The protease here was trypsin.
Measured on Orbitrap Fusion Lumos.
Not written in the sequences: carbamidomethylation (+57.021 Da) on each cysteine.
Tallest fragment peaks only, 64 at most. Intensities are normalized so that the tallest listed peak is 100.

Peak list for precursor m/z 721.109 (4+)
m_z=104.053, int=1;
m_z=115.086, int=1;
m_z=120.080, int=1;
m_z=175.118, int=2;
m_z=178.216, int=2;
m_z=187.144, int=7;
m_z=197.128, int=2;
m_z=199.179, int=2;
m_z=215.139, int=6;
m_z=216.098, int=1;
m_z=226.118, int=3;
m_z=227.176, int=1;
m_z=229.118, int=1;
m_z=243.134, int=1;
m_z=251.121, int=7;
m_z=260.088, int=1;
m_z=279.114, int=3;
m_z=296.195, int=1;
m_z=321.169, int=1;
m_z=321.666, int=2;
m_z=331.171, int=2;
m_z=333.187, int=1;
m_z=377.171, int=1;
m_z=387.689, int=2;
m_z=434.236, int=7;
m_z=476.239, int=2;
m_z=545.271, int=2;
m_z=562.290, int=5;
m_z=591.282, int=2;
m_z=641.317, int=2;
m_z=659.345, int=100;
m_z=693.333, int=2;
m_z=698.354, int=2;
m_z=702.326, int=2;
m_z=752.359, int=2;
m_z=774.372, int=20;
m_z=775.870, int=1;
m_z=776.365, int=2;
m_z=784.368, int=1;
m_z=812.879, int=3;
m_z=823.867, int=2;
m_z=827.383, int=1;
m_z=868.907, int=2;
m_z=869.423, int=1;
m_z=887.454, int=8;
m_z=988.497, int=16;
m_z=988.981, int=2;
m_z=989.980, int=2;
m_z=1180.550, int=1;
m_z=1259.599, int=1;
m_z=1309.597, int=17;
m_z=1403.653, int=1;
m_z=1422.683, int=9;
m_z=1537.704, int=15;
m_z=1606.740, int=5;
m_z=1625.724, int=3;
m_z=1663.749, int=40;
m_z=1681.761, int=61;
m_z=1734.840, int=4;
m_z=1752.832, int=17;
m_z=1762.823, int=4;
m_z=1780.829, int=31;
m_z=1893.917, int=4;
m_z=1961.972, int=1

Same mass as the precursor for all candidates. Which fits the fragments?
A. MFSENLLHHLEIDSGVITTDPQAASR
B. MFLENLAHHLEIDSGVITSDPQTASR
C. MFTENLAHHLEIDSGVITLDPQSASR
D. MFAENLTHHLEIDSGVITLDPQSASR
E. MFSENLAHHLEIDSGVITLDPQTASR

E, namely MFSENLAHHLEIDSGVITLDPQTASR.

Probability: 0.99
Labelled peaks: y6+ 659.35, b15+ 1681.76, b15-H2O+ 1663.75, b16+ 1780.83, y7+ 774.37, a16+ 1752.83, b11+ 1309.60, y9+ 988.50, b13+ 1537.70, b12+ 1422.68, y8+ 887.45, int IT-CO 187.14, a2+ 251.12, y4+ 434.24, int IT 215.14, y5+ 562.29, b14-H2O+ 1606.74, b17+ 1893.92, b16-H2O+ 1762.82, b14++ 812.88, int PQ 226.12, b2+ 279.11, y1+ 175.12, int IT-H2O 197.13, b18-H2O++ 988.98, y7++ 387.69, y5-NH3+ 545.27, y6-NH3++ 321.67, Imm-M 104.05, b10+ 1180.55, int DSG 260.09, y3+ 333.19, int ID 229.12, Imm-F 120.08, y6-H2O++ 321.17, int LE 243.13